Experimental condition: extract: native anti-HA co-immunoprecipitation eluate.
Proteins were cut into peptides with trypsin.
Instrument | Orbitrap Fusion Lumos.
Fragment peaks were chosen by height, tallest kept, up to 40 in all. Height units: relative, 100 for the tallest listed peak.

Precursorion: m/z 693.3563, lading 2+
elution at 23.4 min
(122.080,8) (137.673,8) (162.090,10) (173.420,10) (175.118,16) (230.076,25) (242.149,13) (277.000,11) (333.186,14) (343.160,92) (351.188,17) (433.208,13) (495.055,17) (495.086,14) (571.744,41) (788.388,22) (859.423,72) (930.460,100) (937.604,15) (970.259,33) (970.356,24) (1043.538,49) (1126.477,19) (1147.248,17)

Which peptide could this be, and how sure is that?
- NDLLAAQNEELR	firm, 99%

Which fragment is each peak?
y8 at 930.460, b3 at 343.160, y7 at 859.423, y9 at 1043.538, b2 at 230.076, y6 at 788.388, y1 at 175.118

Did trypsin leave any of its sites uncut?
There are none.